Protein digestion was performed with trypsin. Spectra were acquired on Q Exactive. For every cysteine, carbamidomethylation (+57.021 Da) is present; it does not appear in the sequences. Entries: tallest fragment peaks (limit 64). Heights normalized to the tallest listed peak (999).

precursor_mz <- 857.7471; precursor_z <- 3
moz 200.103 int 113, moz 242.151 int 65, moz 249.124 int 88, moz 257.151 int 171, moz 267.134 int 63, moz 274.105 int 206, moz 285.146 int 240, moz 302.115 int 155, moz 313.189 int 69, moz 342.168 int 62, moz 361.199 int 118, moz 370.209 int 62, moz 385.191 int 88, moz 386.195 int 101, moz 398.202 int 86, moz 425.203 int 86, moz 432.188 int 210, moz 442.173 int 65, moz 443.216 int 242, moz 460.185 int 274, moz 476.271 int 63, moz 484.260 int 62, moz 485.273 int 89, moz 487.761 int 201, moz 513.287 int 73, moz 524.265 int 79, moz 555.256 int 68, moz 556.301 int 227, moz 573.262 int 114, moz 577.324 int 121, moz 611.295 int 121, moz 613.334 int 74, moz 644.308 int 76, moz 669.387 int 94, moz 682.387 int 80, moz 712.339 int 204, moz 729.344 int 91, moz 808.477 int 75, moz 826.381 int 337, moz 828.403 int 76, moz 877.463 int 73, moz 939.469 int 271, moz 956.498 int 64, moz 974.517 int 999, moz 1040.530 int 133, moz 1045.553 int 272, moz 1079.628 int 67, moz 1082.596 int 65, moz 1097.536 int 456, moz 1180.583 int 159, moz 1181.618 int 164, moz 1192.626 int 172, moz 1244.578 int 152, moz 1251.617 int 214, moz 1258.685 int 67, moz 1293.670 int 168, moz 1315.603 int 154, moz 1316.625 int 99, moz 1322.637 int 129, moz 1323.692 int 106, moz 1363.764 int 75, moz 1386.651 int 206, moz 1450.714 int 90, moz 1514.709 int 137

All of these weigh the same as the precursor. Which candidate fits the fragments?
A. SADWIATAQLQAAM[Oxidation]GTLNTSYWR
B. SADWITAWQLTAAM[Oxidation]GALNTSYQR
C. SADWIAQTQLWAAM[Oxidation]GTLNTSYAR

Answer: A (SADWIATAQLQAAM[Oxidation]GTLNTSYWR).

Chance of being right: 0.99
Explained peaks: y2 +WR 361.199 | y3 +Y 524.265 | y4 +S 611.295 | y5 +T 712.339 | y6 +N 826.381 | y7 +L 939.469 | y8 +T 1040.530 | y9 +G 1097.536 | y10 +M[Oxidation] 1244.578 | y11 +A 1315.603 | y12 +A 1386.651 | y13 +Q 1514.709 | b3 +SAD 274.105 | b4 +W 460.185 | b5 +I 573.262 | b6 +A 644.308 | y10-CH4SO 1180.583 | y11-CH4SO 1251.617 | y13-CH4SO 1450.714 | b4-H2O 442.173 | b5-H2O 555.256 | a4 432.188 | int(AQL) 313.189 | int(QLQ) 370.209